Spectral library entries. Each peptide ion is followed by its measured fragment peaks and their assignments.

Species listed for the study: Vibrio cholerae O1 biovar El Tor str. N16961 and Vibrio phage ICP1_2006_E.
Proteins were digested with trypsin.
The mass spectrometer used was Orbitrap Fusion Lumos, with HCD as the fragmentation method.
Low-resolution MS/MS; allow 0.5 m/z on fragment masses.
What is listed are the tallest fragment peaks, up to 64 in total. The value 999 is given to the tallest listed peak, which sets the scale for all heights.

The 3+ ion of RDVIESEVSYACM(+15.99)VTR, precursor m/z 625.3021
159.0 463
170.1 114
175.1 198 y1
189.0 110
199.0 122
207.1 378
223.1 182
239.1 999
240.1 257
241.0 186
243.0 151
250.9 166
258.0 118
288.0 177
289.1 245
295.0 261
296.9 164
298.1 142
305.8 154
312.0 127
354.9 109
371.2 257 b3
387.9 144
390.1 126
394.0 164
397.0 114
459.3 120
470.4 118
475.2 233
484.2 123 b4
491.8 121
525.8 114
532.0 147
534.9 254
536.0 254
541.9 145
561.1 198
562.2 232
571.9 411
588.1 177
590.1 111 b10(2+)
613.2 249 b5
632.2 281
633.2 171
682.3 203 b6-18
683.3 180
696.1 179 y6 or y12(2+)
697.2 109
700.2 178 b6
701.2 178
795.2 181
801.2 145
829.3 648 b7
830.3 742
831.2 190
859.1 136 y7 or y15(2+)
860.2 126
882.3 278
883.2 216
929.5 127
947.3 220
997.3 181
998.4 284
1016.4 255
Est. probability: 99%

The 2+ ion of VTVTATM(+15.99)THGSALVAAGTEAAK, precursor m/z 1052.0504
147.1 118 y1
173.1 130 a2
183.1 129 b2-18
201.1 340 b2
218.1 105 y2
219.0 87
239.0 566
241.0 82
256.1 83
272.0 99 y3-17 or a3
282.2 182
288.0 124
289.1 135 y3
302.0 91
305.9 102
325.0 80
328.9 81
353.0 135
355.1 112
358.0 111
365.0 147
373.3 105
400.2 98 y4-18
412.1 158
418.1 132 y4
429.0 82
436.3 100
438.2 130
444.1 90
456.1 208
474.0 91
483.1 166
519.2 228 y5
525.9 291
576.1 100 y6
577.1 77
585.0 111
636.2 109
645.8 110
647.3 157 y7
695.2 148
716.2 114
718.3 184 y8
751.2 98
766.3 85
775.6 87
801.1 102
802.2 155
803.3 102
820.6 93
832.2 85
908.2 137
930.3 116
979.2 188
980.2 999
1088.6 105 y12
1091.2 121
1125.4 81
1145.5 238 y13
1146.6 107 y13 iso1
1173.4 95 b12
1222.4 85
1282.3 79
1286.7 77 b13
Est. probability: 99%

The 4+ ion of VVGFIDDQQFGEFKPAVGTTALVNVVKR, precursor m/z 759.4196
169.0 135
171.1 999 a2
172.1 90
175.0 185 y1
177.0 315
185.0 87
199.1 276 b2
205.1 137
214.1 93
231.1 117
233.1 111
239.1 236
243.9 92
256.1 268 b3
268.2 97
276.2 162
295.0 103
304.1 155
334.0 208
359.1 137
375.1 133
376.0 108
402.2 92 y3
414.1 86
453.4 125
487.0 107
502.1 164
510.0 85
520.0 84
521.9 106
547.1 92
598.1 95
600.2 113
615.3 298 y5
616.2 146 y5 iso1
617.4 84
712.9 185 y14(2+)
714.2 359 y6
715.4 274
721.8 82
742.3 95
777.4 137 y15(2+)
827.5 222 y7
828.4 169
850.7 97 y16(2+)
898.4 219 y8
899.4 154 y8 iso1
934.5 102 y18-18(2+)
943.4 107 y18(2+)
944.3 88
999.4 144
1000.5 150
1017.4 154
1072.8 127
1101.5 91
1157.6 355 y11
1158.6 341
1159.4 124
1256.6 127 y12
1260.2 188 y23(2+)
1328.7 118
1424.7 723 y14
1425.6 774 y14 iso1
1426.6 293
Est. probability: 99%

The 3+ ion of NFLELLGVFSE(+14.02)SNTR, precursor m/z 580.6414
170.9 79
175.1 250 y1
199.1 75
207.0 99
215.1 82
217.0 94
225.0 133
230.9 78
234.1 320 a2
235.0 126
239.0 143 y4(2+)
243.0 228
254.9 99
259.0 159 y2-17
262.0 205 b2
270.8 128
288.1 90
295.0 89
297.0 108
301.4 148
307.0 79
311.2 90
326.9 76
340.9 112
355.0 81
356.3 144
357.0 88
358.0 77
359.3 98
365.0 71
373.1 109
374.3 70
375.1 320 b3
382.7 108
386.9 73
390.1 140 y3
413.3 79
445.0 86
451.8 71
456.2 74
459.1 97 y4-18
461.2 86
477.1 503 y4
478.2 72 y4 iso1
482.2 72
488.2 79
489.0 73
503.0 73
504.0 144 b4
521.6 85
557.0 76
589.1 88
620.2 538 y5
621.1 95 y5 iso1
657.2 97
689.1 98
707.2 999 y6
708.2 296 y6 iso1
717.2 97
770.3 72 b7-17
854.2 528 y7
855.3 177 y7 iso1
992.4 75 y9-18
1010.4 185 y9
Est. probability: 90%